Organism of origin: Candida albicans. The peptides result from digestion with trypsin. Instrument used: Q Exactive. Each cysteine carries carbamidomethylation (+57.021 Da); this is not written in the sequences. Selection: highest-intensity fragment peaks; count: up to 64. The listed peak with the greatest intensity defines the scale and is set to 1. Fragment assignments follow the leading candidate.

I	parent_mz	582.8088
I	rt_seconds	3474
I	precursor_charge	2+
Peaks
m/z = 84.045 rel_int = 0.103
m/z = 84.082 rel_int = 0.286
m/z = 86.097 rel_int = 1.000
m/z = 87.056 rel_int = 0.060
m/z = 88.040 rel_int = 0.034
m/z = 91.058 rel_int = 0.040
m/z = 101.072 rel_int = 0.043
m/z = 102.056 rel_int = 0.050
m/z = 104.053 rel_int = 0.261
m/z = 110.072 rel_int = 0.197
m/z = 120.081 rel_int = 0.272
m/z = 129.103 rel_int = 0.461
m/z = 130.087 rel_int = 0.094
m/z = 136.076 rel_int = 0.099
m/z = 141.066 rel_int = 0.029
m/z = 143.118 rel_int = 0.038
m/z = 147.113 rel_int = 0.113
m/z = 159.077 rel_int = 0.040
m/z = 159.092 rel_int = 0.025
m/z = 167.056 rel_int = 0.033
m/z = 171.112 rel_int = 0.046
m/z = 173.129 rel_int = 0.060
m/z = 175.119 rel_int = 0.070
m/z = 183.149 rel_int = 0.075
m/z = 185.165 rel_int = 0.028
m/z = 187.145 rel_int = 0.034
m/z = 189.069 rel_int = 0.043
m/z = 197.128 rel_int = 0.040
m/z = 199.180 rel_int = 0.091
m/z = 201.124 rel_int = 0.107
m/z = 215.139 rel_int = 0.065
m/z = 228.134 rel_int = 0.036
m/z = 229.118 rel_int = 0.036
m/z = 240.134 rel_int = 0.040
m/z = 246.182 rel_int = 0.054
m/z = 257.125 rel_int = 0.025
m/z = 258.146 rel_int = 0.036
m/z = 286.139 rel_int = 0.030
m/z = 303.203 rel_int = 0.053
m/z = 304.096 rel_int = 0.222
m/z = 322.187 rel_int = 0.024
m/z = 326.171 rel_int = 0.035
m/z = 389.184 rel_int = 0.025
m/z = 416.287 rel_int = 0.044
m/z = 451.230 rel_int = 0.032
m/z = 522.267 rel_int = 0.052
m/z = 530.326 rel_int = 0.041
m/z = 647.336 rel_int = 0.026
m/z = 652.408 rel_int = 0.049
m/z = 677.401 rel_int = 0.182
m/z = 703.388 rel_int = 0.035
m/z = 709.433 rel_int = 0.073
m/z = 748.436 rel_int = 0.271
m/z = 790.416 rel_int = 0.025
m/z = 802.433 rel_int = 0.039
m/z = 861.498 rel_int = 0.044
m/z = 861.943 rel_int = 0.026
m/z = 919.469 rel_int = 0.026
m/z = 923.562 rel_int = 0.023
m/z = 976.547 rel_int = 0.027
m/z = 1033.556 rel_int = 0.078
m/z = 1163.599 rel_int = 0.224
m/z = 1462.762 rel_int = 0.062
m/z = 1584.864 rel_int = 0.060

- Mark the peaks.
  84.082 = immonium K-NH3, 86.097 = immonium L/I, 87.056 = immonium N, 88.040 = immonium D, 104.053 = immonium M, 120.081 = immonium F, 129.103 = y1-H2O, 130.087 = y1-NH3, 143.118 = internal-LG-CO, 147.113 = y1, 171.112 = internal-LG, 189.069 = b2, 201.124 = internal-DL-CO, 228.134 = internal-NL, 229.118 = internal-DL, 246.182 = y2, 286.139 = internal-GDL, 303.203 = y3, 304.096 = b3, 416.287 = y4, 530.326 = y5, 677.401 = y6, 748.436 = y7, 976.547 = y9

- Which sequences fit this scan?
  MGDLAFNLGVK (very high)

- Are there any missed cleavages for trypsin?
  Zero.

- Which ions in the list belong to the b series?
  b2 and b3.